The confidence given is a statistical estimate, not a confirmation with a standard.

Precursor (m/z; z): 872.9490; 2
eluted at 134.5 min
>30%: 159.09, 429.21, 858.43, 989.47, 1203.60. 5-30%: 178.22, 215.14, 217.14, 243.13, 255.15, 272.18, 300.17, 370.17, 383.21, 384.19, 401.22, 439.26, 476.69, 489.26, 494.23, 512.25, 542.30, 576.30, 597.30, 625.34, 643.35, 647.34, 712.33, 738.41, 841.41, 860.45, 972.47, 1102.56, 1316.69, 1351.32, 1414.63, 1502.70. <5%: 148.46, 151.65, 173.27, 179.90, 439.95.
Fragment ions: [(489.26, "y4"), (576.30, "y5"), (858.43, "y8"), (989.47, "y9"), (1102.56, "y10"), (1203.60, "y11"), (1316.69, "y12"), (243.13, "b2"), (429.21, "b3"), (542.30, "b4"), (643.35, "b5"), (841.41, "y8-NH3"), (625.34, "b5-H2O"), (738.41, "b6-H2O"), (215.14, "a2"), (401.22, "a3"), (272.18, "int. WL-CO"), (300.17, "int. WL"), (370.17, "int. PNAS"), (597.30, "int. PNASNL"), (159.09, "Imm-W")]
ID: LEWLTLMPNASNLDK (confidence 99%)
Modified residues: none
Molecular formula: C78H125N19O24S
Calculated mass: 1743.8866 Da
Mass error: -1.8 ppm
Explained intensity: 78%
Cleavages seen: 8 of 14
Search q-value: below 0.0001
Organism: Homo sapiens
Precursor neutral mass: 1743.883 Da

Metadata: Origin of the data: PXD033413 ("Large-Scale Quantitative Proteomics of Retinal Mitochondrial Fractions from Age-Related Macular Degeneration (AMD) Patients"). The biological source of the sample is Homo sapiens. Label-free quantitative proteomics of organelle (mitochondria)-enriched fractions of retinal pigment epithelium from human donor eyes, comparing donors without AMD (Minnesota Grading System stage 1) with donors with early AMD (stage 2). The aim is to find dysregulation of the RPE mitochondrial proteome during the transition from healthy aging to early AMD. Experimental condition: material: retinal pigment epithelium, organelle-enriched fraction; clinical group: no AMD (Minnesota Grading System stage 1). The peptides come from proteins digested with trypsin. Note that the instrument was Orbitrap Fusion Lumos.